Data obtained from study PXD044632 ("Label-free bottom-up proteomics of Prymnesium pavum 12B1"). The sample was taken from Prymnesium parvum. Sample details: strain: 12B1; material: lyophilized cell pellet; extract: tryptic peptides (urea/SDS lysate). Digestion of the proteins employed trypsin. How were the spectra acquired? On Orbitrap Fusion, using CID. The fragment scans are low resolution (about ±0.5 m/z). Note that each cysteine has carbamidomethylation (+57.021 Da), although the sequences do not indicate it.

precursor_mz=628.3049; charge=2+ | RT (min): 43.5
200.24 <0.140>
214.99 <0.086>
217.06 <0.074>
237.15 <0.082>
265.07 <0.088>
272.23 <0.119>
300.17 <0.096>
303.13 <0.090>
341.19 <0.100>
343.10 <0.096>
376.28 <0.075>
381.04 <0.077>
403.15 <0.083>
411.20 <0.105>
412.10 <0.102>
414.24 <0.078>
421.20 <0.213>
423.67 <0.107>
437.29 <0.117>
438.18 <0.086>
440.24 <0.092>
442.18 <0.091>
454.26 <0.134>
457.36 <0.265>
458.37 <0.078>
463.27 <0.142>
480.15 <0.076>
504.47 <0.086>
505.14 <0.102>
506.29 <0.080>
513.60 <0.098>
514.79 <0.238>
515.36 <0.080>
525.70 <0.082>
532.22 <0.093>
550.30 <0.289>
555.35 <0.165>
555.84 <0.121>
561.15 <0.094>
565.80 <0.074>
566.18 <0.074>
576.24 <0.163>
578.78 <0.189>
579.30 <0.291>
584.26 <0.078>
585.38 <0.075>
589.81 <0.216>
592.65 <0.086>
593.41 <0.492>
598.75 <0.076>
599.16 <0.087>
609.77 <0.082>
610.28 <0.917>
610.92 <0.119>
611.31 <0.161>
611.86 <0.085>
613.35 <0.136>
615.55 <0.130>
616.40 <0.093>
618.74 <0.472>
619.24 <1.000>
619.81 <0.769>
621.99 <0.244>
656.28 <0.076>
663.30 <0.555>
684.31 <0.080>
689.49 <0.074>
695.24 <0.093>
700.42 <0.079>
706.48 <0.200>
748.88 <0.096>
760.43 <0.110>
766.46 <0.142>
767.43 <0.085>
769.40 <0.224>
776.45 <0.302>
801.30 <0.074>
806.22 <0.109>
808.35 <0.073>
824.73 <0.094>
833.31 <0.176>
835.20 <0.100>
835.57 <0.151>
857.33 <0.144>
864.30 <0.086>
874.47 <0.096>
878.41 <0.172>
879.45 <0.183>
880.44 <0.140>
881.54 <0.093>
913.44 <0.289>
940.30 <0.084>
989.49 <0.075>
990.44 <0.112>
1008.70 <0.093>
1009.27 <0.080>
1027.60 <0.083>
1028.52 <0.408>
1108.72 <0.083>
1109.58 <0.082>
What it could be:
#1 NIDHLIECNK: firm
Mass error: -5.9 ppm | Backbone bonds with an ion: 6 of 9 | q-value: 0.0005 | Protein match: Carbonic anhydrase (AB1Y20_018854, A0AB34JPN4) | Residues: 59-68 | Neutral mass: 1254.595 Da | Residues whose order the peaks leave open: N1-I2, C8-K10
Annotation: {"619.24": "parent-H2O 2+", "663.30": "y5", "593.41": "b5", "1028.52": "y8", "776.45": "y6", "550.30": "y4", "913.44": "y7", "457.36": "y7 2+", "514.79": "y8 2+", "421.20": "y3", "706.48": "b6", "835.57": "b7", "463.27": "b4-NH3", "200.24": "a2", "343.10": "b3", "532.22": "y4-H2O", "480.15": "b4", "689.49": "b6-NH3"}